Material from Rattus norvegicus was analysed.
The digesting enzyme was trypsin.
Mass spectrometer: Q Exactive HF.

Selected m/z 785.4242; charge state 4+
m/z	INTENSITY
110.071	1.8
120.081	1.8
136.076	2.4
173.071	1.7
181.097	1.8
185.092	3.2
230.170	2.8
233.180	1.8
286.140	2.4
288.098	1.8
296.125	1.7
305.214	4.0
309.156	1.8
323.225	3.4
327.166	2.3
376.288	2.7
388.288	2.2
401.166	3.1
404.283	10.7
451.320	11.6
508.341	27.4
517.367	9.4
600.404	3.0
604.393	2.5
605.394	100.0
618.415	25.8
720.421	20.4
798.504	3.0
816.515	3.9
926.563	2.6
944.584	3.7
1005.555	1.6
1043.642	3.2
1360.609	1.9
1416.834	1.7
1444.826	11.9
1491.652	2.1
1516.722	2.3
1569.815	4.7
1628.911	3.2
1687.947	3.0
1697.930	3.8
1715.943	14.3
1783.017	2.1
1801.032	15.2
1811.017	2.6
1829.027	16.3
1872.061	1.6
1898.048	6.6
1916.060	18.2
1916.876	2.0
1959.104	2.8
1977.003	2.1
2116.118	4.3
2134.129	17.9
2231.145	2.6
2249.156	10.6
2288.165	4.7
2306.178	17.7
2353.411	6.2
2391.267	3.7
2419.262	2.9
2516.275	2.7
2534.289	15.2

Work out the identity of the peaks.
y1	451.320
y2	508.341
y3	605.394
y4	720.421
y7	1005.555
b1	404.283
b2	517.367
b3	618.415
b5	816.515
b7	1043.642
b10	1444.826
b12	1628.911
b13	1715.943
b14	1829.027
b15	1916.060
b16	2134.129
b17	2249.156
b18	2306.178
b19	2419.262
b20	2534.289
b3-H2O	600.404
b5-H2O	798.504
b6-H2O	926.563
b13-H2O	1697.930
b14-H2O	1811.017
b15-H2O	1898.048
b16-H2O	2116.118
b17-H2O	2231.145
b18-H2O	2288.165
b20-H2O	2516.275
a1	376.288
a10	1416.834
a13	1687.947
a14	1801.032
a19	2391.267
internal PS	185.092
internal DGL	286.140
internal PTQ-H2O	309.156
internal PTQ	327.166
internal DGLD	401.166
tag ion	305.214

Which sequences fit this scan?
(tmtpro)-VLTPTQVMNRPSSISW(diox)DGLDPGK(tmtpro) (prob. 0.90)

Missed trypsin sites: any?
No missed cleavages.

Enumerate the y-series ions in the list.
y1, y2, y3, y4 and y7.

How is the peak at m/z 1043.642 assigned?
The peak at m/z 1043.642 comes from b7, that is, the first 7 residues (VLTPTQV), charge 1+.

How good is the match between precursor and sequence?
Expected m/z 785.4242; deviation 0.0 ppm.